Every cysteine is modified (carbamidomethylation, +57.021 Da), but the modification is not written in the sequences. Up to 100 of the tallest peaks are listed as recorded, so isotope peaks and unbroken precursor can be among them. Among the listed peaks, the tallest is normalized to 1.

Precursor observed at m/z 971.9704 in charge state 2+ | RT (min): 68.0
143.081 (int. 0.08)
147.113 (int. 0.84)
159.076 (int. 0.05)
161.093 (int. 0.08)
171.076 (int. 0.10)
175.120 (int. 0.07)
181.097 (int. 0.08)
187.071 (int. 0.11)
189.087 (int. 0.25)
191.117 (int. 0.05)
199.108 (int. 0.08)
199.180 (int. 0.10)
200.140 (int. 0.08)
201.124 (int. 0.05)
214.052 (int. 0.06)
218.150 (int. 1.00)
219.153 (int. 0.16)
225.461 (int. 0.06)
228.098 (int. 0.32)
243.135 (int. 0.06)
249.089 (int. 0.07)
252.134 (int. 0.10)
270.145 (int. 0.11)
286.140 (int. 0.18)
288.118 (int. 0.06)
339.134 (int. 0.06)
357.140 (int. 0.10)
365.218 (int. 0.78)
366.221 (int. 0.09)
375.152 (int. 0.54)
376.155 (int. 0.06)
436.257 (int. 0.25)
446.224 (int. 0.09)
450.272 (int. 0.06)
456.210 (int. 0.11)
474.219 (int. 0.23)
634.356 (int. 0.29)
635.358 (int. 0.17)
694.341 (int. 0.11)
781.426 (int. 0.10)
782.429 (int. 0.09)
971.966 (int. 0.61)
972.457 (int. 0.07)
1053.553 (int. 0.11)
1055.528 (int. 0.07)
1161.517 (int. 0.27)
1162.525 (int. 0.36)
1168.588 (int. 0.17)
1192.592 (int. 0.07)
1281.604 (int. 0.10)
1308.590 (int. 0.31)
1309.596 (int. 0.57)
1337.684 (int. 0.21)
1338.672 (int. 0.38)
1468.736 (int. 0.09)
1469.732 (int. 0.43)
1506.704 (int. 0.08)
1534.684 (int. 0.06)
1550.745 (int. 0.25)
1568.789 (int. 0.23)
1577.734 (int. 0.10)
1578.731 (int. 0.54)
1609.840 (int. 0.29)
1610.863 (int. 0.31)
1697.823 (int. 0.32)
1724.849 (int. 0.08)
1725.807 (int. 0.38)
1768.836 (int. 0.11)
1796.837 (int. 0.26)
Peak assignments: nothing assigned
Proposed sequence: no reliable match
Precursor neutral mass: 1941.926 Da

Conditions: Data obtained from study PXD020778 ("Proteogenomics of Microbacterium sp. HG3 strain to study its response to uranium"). The sample was obtained from Microbacterium sp. The sample: strain: HG3. Cleavage enzyme: trypsin. The instrument used was Q Exactive HF.